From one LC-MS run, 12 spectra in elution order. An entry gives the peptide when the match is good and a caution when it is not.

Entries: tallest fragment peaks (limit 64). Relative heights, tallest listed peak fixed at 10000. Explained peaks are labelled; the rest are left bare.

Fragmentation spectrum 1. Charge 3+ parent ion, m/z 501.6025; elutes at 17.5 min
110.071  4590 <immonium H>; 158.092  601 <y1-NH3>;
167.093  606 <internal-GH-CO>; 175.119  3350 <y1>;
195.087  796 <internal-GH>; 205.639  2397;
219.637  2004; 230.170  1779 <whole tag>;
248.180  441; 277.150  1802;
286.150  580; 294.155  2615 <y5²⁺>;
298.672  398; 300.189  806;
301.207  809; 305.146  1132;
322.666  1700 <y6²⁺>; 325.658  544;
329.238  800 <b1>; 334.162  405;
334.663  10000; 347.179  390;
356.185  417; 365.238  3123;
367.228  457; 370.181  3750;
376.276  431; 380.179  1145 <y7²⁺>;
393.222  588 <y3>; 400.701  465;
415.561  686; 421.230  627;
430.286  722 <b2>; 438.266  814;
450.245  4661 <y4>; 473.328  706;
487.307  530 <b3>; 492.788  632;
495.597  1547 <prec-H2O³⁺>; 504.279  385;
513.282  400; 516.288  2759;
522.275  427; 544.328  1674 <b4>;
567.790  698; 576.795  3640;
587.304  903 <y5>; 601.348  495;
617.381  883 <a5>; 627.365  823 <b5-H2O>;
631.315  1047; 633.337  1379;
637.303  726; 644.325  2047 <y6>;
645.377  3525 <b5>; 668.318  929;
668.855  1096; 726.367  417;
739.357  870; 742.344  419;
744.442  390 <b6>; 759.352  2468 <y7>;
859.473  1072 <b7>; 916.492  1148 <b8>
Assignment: (+229.16)-VTGGTVN(+0.98)GHGAFR
Chance of being right: 0.99
Could also be: none
Precursor mass error: +1.1 ppm; Explained intensity: 45%; Bond coverage: 11 of 12; Observed mass: 1501.786 Da; Order not shown by the fragments: A11-F12

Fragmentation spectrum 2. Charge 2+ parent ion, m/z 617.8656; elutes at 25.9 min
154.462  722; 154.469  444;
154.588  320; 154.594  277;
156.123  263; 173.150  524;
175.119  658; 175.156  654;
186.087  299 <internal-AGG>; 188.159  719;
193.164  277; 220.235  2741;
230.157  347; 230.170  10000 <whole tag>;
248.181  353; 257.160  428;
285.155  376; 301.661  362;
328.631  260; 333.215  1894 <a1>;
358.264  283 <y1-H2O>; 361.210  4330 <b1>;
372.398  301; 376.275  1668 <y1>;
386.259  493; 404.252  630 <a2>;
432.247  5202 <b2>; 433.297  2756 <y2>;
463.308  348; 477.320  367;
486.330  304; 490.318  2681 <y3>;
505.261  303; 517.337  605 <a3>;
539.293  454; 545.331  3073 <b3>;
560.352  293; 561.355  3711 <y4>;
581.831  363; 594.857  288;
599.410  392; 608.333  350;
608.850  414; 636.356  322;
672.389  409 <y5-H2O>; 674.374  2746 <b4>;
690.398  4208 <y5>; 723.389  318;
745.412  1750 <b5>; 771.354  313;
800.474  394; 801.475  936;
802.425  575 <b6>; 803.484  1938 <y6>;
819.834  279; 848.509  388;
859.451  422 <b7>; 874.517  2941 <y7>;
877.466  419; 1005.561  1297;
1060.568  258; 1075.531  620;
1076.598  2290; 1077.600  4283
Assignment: (+229.16)-MAIEAGGK(+229.16)
Chance of being right: 0.99
Could also be: none
Precursor mass error: +0.8 ppm; Explained intensity: 66%; Bond coverage: 7 of 7; Source protein: 3-isopropylmalate dehydratase large subunit (leuC, A0A6P1ZH56); Observed mass: 1233.717 Da; Order not shown by the fragments: none

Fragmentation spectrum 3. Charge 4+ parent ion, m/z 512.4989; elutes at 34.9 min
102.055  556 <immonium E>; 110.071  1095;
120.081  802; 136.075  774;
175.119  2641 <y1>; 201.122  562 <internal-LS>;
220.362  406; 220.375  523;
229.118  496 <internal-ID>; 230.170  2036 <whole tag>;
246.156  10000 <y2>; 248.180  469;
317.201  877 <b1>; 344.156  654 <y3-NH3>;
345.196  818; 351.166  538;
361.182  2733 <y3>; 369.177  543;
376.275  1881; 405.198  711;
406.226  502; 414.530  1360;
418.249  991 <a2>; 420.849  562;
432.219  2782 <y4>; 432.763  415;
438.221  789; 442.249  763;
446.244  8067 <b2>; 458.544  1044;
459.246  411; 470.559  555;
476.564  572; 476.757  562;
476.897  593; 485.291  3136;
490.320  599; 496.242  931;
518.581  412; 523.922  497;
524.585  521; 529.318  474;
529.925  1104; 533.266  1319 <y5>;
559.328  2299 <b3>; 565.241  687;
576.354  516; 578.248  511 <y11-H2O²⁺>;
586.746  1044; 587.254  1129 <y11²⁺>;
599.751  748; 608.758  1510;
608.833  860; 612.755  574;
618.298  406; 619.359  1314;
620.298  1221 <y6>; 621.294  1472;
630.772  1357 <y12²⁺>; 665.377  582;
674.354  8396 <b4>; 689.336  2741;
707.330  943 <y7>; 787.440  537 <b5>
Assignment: (+229.16)-SEIDLSTVEVSSTADAR + a calcium ion in place of two protons (+37.947 Da) (site open)
Chance of being right: 0.90
Could also be: none
Source protein: Sulfurtransferase TusA family protein (DQK91_16360, A0A6P1ZDI1); Observed mass: 2045.966 Da

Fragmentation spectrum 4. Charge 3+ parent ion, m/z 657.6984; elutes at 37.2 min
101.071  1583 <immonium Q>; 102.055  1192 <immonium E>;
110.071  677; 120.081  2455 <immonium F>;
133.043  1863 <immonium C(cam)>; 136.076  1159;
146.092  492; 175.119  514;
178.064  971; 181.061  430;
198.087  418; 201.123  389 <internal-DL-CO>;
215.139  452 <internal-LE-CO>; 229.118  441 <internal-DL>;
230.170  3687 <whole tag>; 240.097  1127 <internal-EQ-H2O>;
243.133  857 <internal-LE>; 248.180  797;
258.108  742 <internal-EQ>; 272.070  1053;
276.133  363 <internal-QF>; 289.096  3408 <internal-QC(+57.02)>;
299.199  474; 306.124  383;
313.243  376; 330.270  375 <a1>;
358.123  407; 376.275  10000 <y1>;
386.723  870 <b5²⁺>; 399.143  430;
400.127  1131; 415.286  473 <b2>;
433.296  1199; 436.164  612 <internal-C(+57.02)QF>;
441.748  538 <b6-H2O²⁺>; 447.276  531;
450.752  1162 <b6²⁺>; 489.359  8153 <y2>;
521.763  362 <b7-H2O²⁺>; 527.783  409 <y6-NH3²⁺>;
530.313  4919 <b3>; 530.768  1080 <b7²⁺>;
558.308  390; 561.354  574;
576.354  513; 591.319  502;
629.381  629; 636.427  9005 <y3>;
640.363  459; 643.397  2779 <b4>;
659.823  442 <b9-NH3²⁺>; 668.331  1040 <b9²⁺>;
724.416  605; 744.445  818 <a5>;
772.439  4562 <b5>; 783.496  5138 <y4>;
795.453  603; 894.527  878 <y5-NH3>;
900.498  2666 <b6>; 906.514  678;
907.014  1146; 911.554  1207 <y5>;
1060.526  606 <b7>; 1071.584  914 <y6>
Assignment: K(+229.16)GDLEQC(+57.02)QFFLK(+229.16)
Chance of being right: 0.95
Could also be: none
Precursor mass error: +1.7 ppm; Explained intensity: 82%; Bond coverage: 10 of 11; Source protein: Response regulator (DQK91_04695, A0A6P1ZK40); Observed mass: 1970.073 Da; Order not shown by the fragments: K1-G2

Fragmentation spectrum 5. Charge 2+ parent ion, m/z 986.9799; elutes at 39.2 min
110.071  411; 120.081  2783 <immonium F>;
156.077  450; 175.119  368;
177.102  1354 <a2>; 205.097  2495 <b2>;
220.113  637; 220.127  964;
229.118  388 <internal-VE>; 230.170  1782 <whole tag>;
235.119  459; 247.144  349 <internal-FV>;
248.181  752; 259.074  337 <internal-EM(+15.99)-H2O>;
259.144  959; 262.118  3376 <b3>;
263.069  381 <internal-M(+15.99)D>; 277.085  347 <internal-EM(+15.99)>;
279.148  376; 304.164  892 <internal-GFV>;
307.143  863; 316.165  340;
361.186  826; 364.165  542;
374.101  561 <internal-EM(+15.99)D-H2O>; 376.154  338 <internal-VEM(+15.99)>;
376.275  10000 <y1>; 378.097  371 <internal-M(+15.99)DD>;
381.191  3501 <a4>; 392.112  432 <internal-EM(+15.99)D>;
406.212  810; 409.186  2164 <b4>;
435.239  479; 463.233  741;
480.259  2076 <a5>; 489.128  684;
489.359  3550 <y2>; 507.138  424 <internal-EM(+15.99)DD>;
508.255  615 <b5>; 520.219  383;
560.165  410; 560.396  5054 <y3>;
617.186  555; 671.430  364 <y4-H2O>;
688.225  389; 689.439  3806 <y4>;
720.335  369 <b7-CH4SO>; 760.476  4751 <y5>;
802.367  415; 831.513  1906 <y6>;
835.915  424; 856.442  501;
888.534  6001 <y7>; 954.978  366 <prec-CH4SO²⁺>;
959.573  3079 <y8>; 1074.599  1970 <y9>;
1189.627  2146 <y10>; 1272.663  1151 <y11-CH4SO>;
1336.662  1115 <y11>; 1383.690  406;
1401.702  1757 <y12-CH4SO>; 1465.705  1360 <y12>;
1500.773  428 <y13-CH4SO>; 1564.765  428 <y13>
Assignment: GFGFVEM(+15.99)DDAGAAEAIK(+229.16)
Chance of being right: 0.99
Could also be: none
Precursor mass error: +0.1 ppm; Explained intensity: 84%; Bond coverage: 15 of 16; Source protein: RNA-binding protein (DQK91_13565, A0A6P1ZFQ6); Observed mass: 1971.945 Da; Order not shown by the fragments: G1-F2

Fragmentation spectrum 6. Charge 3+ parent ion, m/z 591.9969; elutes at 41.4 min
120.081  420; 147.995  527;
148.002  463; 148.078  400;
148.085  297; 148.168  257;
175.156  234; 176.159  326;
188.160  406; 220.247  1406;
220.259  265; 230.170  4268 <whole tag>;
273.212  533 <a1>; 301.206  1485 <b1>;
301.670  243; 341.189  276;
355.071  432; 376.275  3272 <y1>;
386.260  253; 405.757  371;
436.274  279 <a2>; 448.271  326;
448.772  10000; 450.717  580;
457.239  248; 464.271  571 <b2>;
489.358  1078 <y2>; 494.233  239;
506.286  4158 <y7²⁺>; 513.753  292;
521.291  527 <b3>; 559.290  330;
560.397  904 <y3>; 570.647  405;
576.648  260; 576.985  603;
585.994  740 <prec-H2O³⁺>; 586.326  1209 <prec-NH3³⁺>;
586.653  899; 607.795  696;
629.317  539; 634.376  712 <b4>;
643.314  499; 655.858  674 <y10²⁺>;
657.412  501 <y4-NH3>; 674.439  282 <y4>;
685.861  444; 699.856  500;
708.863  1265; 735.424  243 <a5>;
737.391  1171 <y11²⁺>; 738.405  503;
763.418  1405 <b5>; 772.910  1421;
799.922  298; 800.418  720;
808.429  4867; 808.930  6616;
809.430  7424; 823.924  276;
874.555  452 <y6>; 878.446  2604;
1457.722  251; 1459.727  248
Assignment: (+229.16)-AYGLEDSINAIK(+229.16) plus a sodium ion in place of a proton (+21.982 Da), site not determined
Chance of being right: 0.90
Could also be: none
Source protein: Glycine betaine/L-proline ABC transporter substrate-binding protein ProX (proX, A0A6P1ZF96); Observed mass: 1772.969 Da

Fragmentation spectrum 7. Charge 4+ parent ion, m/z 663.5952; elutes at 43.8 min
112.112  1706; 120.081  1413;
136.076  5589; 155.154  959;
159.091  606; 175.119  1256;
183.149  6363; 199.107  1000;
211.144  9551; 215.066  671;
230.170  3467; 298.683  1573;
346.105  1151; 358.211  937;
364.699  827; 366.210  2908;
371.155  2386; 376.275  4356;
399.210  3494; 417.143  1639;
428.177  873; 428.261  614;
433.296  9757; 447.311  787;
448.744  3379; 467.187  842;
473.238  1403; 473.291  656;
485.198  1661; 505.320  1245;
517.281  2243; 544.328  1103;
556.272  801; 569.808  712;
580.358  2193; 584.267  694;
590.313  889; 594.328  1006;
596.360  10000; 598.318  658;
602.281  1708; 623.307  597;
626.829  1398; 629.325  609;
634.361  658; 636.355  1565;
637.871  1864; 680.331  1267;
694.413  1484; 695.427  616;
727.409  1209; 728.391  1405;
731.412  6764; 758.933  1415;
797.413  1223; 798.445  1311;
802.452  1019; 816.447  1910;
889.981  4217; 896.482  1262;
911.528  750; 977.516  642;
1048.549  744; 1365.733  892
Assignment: no confident match
Observed mass: 2650.352 Da

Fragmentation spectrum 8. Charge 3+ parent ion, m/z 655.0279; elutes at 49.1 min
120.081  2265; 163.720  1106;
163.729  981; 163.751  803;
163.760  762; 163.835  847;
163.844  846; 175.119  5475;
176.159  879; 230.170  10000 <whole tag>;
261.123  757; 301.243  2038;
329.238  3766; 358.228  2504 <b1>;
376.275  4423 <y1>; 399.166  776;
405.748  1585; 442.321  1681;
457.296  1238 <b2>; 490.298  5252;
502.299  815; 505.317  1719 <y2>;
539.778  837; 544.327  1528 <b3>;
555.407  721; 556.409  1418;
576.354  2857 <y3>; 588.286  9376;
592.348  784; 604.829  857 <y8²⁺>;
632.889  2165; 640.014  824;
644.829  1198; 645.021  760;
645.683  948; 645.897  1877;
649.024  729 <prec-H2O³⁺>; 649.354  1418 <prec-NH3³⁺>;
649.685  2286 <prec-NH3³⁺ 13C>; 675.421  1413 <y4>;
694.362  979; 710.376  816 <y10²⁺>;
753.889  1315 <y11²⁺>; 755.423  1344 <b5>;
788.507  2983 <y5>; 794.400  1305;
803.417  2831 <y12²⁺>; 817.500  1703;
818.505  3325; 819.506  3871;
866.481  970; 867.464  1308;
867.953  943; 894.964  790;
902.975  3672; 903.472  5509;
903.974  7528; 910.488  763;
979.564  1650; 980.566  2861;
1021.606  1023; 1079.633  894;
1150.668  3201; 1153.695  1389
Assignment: (+229.16)-QVSPNPWDLVAEK(+229.16) with a sodium ion in place of a proton (+21.982 Da); the site is not settled
Chance of being right: 0.90
Could also be: none
Source protein: Small ribosomal subunit protein bS1 (DQK91_03295, A0A6P1ZKT8); Observed mass: 1962.062 Da

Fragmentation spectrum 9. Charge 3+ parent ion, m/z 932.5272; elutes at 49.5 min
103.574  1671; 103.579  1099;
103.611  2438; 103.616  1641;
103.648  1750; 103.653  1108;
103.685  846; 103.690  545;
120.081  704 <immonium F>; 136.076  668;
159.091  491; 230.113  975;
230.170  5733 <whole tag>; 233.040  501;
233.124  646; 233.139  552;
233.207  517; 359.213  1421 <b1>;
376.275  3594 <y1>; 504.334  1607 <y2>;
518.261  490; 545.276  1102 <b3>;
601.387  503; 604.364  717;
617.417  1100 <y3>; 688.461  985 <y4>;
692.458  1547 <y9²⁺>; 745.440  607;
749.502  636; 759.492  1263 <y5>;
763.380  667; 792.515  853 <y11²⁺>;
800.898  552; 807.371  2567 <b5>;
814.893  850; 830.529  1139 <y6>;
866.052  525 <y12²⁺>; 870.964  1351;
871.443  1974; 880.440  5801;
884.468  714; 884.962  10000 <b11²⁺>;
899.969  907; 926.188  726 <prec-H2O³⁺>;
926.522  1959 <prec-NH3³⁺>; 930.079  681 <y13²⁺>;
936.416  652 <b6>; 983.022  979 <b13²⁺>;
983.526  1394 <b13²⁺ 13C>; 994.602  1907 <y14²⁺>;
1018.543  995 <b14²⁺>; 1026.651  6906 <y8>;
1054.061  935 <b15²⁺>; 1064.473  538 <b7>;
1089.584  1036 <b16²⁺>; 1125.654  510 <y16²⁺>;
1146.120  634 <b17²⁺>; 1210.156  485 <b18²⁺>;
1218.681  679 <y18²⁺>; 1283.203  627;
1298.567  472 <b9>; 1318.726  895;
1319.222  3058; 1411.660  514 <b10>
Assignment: (+229.16)-EGEFDEQFSLK(+229.16)PVAAALQK(+229.16) isolated at M+1
Chance of being right: 0.99
Could also be: none
Explained intensity: 61%; Bond coverage: 15 of 18; Source protein: Phosphoglycerate kinase (pgk, A0A6P1ZLI5); Observed mass: 2794.560 Da (M+1 peak); Order not shown by the fragments: G2-E3, F4-D5, P12-V13

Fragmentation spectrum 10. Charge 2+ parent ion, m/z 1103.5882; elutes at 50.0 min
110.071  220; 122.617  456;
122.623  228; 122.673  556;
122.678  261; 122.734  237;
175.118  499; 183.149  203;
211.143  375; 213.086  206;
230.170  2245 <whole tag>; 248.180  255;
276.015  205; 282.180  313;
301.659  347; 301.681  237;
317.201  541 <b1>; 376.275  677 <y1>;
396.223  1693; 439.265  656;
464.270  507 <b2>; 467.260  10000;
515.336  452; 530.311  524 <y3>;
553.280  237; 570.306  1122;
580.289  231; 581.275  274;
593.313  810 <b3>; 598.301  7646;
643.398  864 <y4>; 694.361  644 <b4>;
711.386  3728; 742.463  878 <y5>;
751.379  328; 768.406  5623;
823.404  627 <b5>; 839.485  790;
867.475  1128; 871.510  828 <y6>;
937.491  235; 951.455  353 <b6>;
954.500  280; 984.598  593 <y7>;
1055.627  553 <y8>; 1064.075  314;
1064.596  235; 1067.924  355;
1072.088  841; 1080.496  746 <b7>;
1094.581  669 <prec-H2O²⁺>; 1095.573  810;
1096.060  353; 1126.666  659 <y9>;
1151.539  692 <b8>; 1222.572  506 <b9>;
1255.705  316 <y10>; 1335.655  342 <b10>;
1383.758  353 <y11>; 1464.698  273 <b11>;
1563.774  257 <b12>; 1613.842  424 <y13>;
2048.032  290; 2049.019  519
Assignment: (+229.16)-SFETEQEAALEVLN(-17.03)GK(+229.16)
Chance of being right: 0.75
Could also be: another sequence or form (0.25)
Observed mass: 2205.162 Da

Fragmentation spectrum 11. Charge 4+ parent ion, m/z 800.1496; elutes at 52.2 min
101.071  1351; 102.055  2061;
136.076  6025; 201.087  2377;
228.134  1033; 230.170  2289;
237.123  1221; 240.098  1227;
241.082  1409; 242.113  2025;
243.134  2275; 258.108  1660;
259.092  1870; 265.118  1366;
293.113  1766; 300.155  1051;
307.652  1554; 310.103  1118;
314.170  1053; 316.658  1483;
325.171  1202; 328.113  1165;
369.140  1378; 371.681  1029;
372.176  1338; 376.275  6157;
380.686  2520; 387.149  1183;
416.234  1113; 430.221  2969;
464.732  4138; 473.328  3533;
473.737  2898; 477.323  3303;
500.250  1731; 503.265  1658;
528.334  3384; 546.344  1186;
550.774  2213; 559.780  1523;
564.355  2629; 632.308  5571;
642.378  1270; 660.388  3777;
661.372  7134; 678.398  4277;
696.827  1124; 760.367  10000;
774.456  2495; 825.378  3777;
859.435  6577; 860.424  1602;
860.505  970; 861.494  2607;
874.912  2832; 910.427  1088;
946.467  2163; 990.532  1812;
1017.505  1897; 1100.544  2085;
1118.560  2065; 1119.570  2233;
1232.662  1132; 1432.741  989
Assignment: no confident match
Observed mass: 3196.569 Da

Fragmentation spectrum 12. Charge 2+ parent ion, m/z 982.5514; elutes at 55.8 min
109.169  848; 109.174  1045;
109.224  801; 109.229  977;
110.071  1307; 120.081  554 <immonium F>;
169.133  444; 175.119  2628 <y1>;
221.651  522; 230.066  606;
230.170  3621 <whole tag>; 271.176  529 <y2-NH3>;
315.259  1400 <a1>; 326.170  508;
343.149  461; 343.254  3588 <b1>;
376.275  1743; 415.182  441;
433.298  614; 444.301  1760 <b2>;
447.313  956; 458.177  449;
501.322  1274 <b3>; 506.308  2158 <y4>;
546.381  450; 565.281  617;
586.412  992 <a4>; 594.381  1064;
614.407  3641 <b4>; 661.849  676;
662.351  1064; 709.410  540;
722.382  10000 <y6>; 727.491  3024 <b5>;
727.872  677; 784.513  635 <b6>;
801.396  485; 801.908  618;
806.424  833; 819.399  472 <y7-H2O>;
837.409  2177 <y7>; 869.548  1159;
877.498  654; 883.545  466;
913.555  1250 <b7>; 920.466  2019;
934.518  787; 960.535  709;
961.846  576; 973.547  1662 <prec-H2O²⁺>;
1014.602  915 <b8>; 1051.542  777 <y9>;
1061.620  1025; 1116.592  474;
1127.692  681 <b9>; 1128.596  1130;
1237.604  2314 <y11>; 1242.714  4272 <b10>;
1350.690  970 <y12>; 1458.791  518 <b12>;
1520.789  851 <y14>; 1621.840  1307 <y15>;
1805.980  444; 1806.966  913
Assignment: (+229.16)-LTGLIGETLN(+0.98)SEAFLR
Chance of being right: 0.99
Could also be: none
Precursor mass error: +2.7 ppm; Explained intensity: 65%; Bond coverage: 12 of 15; Source protein: Alpha-1,4 glucan phosphorylase (DQK91_00720, A0A6P1ZKK9); Observed mass: 1963.088 Da; Order not shown by the fragments: S11-E12, A13-L15

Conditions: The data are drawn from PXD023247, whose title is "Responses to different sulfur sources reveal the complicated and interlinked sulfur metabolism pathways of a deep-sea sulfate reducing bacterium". The sample was taken from Oceanidesulfovibrio marinus. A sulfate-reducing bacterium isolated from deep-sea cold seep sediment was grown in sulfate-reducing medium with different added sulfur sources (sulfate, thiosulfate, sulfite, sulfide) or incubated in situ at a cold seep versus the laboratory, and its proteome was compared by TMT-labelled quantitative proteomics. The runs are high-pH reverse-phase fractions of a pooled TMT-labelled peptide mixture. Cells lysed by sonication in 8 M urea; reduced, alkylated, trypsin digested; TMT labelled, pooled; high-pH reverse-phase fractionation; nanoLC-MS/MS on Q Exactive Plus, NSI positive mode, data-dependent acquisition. Experimental condition: run type: fraction series; strain: CS1; material: cells. Peptides were generated by digestion with trypsin. Note that the data were acquired on Q Exactive Plus with HCD fragmentation.